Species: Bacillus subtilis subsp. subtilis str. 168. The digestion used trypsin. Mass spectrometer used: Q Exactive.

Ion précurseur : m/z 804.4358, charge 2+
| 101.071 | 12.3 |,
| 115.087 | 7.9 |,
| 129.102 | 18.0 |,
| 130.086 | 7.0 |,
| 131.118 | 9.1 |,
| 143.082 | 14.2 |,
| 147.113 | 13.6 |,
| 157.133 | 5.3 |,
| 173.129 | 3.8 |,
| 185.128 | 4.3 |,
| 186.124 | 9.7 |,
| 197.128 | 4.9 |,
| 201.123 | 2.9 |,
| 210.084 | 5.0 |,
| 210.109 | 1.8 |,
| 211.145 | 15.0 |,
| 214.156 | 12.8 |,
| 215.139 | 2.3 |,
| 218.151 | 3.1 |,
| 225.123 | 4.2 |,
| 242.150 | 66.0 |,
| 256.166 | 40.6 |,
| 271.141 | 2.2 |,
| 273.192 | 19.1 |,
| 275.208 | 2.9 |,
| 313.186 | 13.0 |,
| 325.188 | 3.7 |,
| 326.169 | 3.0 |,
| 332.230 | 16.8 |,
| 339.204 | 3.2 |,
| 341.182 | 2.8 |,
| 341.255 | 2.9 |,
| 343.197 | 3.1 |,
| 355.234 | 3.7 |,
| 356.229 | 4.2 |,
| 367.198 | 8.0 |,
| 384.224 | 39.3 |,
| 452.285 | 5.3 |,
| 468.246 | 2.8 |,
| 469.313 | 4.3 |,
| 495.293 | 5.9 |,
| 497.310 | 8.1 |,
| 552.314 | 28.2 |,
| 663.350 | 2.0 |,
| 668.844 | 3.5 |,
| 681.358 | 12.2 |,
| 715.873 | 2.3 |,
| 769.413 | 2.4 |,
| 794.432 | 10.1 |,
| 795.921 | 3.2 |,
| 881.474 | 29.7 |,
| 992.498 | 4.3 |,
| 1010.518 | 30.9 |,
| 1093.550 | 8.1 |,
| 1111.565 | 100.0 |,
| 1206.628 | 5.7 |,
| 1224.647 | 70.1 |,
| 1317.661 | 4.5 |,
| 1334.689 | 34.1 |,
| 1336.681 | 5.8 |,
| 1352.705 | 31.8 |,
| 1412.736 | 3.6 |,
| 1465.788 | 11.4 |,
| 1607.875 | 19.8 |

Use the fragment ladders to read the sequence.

With m/z 804.4358 and charge 2+, the precursor has a neutral mass of 1606.857 Da.

y ladder as read from the C-terminus, with water plus a proton (19.018) as the base:
y1 147.113: +128.095 = K
y2 275.208: +128.095 = K
y3 332.230: +57.022 = G
y4 495.293: +163.063 = Y
y5 552.314: +57.021 = G
y6 681.358: +129.044 = E
y8 881.474: +200.116 = perhaps L/I + S, or T + V (order unknown)
y9 1010.518: +129.044 = E
y10 1111.565: +101.047 = T
y11 1224.647: +113.082 = L/I
y12 1352.705: +128.058 = Q
y13 1465.788: +113.083 = L/I
Last y ion to whole peptide (MH+): 142.08 = a mass that would fit A + A

b ions read from the N-terminal end; the starting point is a proton (1.007):
b2 143.082: +142.075 = a mass that would fit A + A
b3 256.166: +113.084 = L/I
b4 384.224: +128.058 = Q
b5 497.310: +113.086 = L/I

Putting the steps together: {142.075}LQLTE{200.116}EGYGKK. This is not a full sequence. Each L may be isoleucine.

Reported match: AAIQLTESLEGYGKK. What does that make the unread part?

AA weighs 142.074, for the gap of 142.075.
SL weighs 200.116, for the gap of 200.116.
The peptide's calculated mass is 1606.857 Da.

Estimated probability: 99%
Assignments:
101.071,imm Q
115.087,a2
129.102,y1-H2O
130.086,y1-NH3
143.082,b2
147.113,y1
157.133,int AI-CO
173.129,int SL-CO
185.128,int AI
186.124,int GK
197.128,int LT-H2O
201.123,int SL
214.156,int IQ-CO
215.139,int LT
242.150,int IQ
256.166,b3
275.208,y2
313.186,int AIQ
325.188,int QLT-H2O
332.230,y3
343.197,int QLT
355.234,int IQL
356.229,a4
367.198,b4-NH3
384.224,b4
469.313,a5
495.293,y4
497.310,b5
552.314,y5
663.350,y6-H2O
681.358,y6
795.921,precursor-NH3++
881.474,y8
992.498,y9-H2O
1010.518,y9
1093.550,y10-H2O
1111.565,y10
1206.628,y11-H2O
1224.647,y11
1334.689,y12-H2O
1352.705,y12
1465.788,y13